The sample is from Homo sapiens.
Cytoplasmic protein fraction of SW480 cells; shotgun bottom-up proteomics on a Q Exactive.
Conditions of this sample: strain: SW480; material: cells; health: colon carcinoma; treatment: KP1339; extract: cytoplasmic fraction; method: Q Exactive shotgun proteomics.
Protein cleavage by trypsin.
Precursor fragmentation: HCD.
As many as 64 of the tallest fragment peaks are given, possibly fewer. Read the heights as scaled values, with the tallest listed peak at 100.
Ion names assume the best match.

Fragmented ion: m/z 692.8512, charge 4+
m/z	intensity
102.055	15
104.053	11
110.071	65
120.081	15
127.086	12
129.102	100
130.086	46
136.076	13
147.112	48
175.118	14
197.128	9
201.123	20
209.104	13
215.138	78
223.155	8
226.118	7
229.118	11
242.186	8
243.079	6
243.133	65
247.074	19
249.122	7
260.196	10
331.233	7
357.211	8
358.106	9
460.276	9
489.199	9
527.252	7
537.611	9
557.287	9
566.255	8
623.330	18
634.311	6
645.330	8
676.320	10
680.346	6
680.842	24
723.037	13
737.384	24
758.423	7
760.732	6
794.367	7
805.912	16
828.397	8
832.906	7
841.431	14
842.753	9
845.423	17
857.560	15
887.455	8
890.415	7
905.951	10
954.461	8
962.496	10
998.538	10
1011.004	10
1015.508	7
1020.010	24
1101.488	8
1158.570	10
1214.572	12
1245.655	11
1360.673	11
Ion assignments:
mz,ion
147.11,y1
260.20,y2
331.23,y3
460.28,y4
1245.66,y11
623.33,y11++
1360.67,y12
680.84,y12++
737.38,y13++
805.91,y14++
537.61,y14+++
841.43,y15++
905.95,y16++
1020.01,y18++
680.35,y18+++
723.04,y19+++
760.73,y20+++
842.75,y22+++
243.13,b2
489.20,b4
1158.57,b10
129.10,y1-H2O
130.09,y1-NH3
242.19,y2-H2O
557.29,y5-H2O
215.14,a2
201.12,internal DL-CO
209.10,internal AH
229.12,internal DL
247.07,internal MD
357.21,internal DLK
102.06,imm. E
104.05,imm. M
110.07,imm. H
Proposed peptide: LEMDLKDLEAHIDSANKNRDEAIK
Confidence in the match: secure, 99%
Lower-ranked matches: none
PTMs: none
Molecular formula: C116H194N34O42S
Species: Homo sapiens